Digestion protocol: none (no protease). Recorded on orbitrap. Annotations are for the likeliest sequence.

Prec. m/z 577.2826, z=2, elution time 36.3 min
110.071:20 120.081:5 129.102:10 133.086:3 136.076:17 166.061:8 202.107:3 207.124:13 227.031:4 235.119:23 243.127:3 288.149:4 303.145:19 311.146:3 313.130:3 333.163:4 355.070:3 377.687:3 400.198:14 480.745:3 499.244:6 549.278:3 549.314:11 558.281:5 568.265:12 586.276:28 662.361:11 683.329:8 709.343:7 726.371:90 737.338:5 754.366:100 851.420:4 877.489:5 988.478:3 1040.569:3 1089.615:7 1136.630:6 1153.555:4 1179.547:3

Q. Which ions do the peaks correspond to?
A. 303.145 y2 +HF, 400.198 y3 +P, 288.149 b2 +RM, 499.244 b4 +PN, 586.276 b5 +S, 683.329 b6 +P, 754.366 b7 +A, 377.687 b7(2+), 851.420 b8 +P, 988.478 b9 +H, 568.265 b5-H2O, 333.163 b6-H2O(2+), 737.338 b7-NH3, 558.281 a5, 726.371 a7, 1153.555 p, 207.124 internal PH-CO, 235.119 internal PH, 110.071 imm H, 120.081 imm F

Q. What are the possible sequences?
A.
  RMPNSPAPHF: secure